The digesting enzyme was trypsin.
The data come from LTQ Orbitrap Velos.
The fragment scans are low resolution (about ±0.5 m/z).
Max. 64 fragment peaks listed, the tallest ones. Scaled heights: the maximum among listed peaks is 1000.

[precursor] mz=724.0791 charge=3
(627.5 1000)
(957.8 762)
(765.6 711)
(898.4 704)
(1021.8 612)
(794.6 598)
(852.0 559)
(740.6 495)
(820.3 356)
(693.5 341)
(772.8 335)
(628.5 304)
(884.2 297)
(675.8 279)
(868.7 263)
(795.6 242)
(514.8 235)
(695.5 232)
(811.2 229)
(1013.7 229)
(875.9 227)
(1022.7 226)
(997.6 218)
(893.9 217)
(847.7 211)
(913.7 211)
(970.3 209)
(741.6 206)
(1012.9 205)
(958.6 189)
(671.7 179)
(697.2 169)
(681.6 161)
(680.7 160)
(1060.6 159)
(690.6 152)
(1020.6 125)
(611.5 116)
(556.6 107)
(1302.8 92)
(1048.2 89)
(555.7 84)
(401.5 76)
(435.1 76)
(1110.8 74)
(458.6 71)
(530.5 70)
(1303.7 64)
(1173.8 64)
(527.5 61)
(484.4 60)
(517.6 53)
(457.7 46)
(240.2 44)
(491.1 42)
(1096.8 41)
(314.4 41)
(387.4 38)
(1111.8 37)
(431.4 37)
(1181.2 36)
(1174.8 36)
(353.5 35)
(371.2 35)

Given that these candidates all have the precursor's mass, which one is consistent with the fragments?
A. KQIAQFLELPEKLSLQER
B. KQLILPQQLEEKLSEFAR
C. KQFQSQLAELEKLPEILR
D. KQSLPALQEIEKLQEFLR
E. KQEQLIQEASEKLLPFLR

KQFQSQLAELEKLPEILR (C). Matching the b and y ions to the spectrum gives 4 for A, 5 for B, 18 for C, 6 for D and 12 for E.

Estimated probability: 0.99
Peak annotations: 240.2 = b2-17, 314.4 = y5(2+), 387.4 = b3-17, 401.5 = y3, 435.1 = y7(2+), 530.5 = y4, 611.5 = y10-18(2+), 627.5 = y5, 628.5 = y5+i, 681.6 = y17(3+), 740.6 = y6, 741.6 = y6+i, 772.8 = b13(2+), 811.2 = y14-18(2+), 820.3 = y14(2+), 868.7 = y7, 884.2 = y15(2+), 913.7 = b8-18, 957.8 = y16(2+), 997.6 = y8, 1021.8 = y17(2+), 1060.6 = b9, 1110.8 = y9, 1111.8 = y9+i, 1173.8 = b10, 1174.8 = b10+i, 1302.8 = b11, 1303.7 = b11+i